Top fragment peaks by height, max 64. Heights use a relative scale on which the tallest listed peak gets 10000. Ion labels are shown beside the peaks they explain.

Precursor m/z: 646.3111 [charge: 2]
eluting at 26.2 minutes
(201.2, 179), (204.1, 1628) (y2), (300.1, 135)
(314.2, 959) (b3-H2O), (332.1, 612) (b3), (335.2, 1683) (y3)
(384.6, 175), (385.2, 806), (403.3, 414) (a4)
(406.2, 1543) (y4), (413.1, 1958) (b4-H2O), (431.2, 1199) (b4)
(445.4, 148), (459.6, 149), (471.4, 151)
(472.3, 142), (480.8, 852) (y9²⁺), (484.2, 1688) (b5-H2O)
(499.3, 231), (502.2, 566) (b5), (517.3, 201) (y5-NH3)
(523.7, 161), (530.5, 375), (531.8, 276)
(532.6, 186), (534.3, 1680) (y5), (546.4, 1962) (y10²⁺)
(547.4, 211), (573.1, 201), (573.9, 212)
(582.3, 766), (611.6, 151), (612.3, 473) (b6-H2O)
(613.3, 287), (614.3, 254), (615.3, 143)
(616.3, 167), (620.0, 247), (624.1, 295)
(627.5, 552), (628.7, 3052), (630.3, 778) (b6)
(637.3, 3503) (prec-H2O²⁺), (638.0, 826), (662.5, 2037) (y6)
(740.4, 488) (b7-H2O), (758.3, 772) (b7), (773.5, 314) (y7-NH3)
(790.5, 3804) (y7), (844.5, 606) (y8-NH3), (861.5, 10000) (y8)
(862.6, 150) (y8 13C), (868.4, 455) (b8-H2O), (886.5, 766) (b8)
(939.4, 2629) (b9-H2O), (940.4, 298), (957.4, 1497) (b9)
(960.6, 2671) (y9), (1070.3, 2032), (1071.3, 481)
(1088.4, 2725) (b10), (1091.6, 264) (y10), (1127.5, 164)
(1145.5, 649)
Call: EAMVAQQQAMGK (0.99)
Modified residues: none
Chemical formula: C52H90N16O18S2
Mass error: +1.2 ppm
Intensity explained: 78%
Bonds covered: 9 of 11
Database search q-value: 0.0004
Neutral mass: 1290.608 Da
Order not fixed by the main ion series: E1-A2, G11-K12

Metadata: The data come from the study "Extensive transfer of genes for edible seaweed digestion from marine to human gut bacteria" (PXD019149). Sampled organism(s): Bacteroides thetaiotaomicron. The sample: strain: 3731. The digestion used trypsin. Fragmentation: CID; instrument: LTQ Orbitrap Classic. MS2 resolution: low (0.5 m/z tolerance).